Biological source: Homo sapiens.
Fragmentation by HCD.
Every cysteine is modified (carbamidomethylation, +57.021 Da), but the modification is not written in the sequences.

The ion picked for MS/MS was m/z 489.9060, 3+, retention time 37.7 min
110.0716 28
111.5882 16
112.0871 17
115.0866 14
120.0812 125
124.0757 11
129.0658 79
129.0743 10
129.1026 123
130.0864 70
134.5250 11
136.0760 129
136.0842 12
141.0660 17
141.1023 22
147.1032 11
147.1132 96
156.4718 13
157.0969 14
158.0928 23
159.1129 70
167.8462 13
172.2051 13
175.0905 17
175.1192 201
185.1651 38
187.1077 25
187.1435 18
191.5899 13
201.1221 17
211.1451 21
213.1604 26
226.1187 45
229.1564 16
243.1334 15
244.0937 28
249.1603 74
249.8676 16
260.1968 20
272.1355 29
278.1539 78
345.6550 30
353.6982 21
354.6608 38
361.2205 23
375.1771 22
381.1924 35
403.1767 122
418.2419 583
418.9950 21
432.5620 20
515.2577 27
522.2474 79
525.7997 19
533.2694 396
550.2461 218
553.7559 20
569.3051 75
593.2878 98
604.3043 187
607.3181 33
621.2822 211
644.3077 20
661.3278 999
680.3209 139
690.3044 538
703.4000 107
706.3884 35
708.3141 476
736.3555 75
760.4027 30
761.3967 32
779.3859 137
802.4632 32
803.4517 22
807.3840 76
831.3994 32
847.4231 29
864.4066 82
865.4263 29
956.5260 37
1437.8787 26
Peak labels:
* 175.1192 = y(1) +R
* 361.2205 = y(3) +SV
* 418.2419 = y(4) +G
* 533.2694 = y(5) +D
* 604.3043 = y(6) +A
* 661.3278 = y(7) +G
* 760.4027 = y(8) +V
* 847.4231 = y(9) +S
* 272.1355 = b(2) +RD
* 403.1767 = b(3) +M
* 550.2461 = b(4) +F
* 621.2822 = b(5) +A
* 708.3141 = b(6) +S
* 354.6608 = b(6)^2+
* 807.3840 = b(7) +V
* 864.4066 = b(8) +G
* 158.0928 = y(1)-NH3
* 515.2577 = y(5)-H2O
* 644.3077 = y(7)-NH3
* 690.3044 = b(6)-H2O
* 345.6550 = b(6)-H2O^2+
* 522.2474 = a(4)
* 593.2878 = a(5)
* 680.3209 = a(6)
* 779.3859 = a(7)
* 129.0658 = GA internal
* 129.1026 = VG-CO internal
* 157.0969 = VG internal
* 159.1129 = SV-CO internal
* 187.1077 = SV internal
* 244.0937 = GAD internal
* 112.0871 = immonium R-NH3
* 120.0812 = immonium F
Call: RDMFASVGADGSVR 0.99
Elemental formula: C60H98N20O21S
Calculated mass: 1466.6936 Da
Share of listed intensity explained: 77%
Bonds covered: 11 of 13
Observed mass: 1466.696 Da